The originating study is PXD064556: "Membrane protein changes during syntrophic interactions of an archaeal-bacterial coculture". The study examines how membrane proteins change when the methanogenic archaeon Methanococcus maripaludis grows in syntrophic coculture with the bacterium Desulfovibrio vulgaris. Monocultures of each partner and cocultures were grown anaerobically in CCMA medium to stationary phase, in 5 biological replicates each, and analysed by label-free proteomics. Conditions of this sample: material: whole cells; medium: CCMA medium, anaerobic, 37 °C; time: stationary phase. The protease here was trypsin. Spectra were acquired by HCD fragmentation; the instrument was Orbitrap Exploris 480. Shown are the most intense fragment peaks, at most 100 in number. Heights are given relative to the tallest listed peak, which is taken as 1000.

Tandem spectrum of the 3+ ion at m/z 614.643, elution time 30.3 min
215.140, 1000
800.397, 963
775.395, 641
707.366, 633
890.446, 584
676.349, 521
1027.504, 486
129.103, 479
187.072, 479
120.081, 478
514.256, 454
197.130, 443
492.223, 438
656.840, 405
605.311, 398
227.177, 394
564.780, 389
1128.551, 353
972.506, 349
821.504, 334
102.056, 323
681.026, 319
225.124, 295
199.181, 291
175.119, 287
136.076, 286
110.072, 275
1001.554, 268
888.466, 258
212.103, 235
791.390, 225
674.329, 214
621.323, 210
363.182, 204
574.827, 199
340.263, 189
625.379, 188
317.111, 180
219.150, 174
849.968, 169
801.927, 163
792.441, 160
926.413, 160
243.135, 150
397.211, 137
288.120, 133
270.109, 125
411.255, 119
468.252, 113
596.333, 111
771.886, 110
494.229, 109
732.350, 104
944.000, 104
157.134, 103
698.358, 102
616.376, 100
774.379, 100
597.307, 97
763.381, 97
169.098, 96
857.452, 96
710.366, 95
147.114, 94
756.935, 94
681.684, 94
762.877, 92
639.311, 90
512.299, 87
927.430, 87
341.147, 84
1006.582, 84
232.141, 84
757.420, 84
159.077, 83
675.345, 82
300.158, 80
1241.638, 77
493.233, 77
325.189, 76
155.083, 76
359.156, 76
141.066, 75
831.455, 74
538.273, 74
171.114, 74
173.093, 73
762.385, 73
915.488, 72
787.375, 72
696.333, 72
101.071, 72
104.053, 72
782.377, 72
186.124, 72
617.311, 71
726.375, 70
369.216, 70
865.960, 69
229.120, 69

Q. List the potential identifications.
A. ELGETALTHDVAIEMGR, 99%

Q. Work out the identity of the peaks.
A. a2 = 215.140, y15^2 = 800.397, y13^2 = 707.366, y8 = 890.446, y6 = 676.349, y9 = 1027.504, internal GE = 187.072, y9^2 = 514.256, y4 = 492.223, y12^2 = 656.840, y5 = 605.311, y10^2 = 564.780, y10 = 1128.551, a1 = 102.056, b2-H2O = 225.124, y1 = 175.119, immonium H = 110.072, y15-H2O^2 = 791.390, y11^2 = 621.323, y3 = 363.182, b2 = 243.135, internal GET = 288.120, internal GET-H2O = 270.109, y14^2 = 771.886, y13-H2O^2 = 698.358, y14-NH3^2 = 763.381, y14-H2O^2 = 762.877, y2 = 232.141, internal GE-CO = 159.077, b3 = 300.158, y11 = 1241.638, internal TA-H2O = 155.083, internal GETA = 359.156, internal LG = 171.114, internal TA = 173.093, immonium M = 104.053
Probable second peptide in the scan: FVPNITYGQPVISHLR, charge 3, m/z 614.34; its peaks: y4 = 512.299, y5 = 625.379, y7 = 821.504, y9 = 1006.582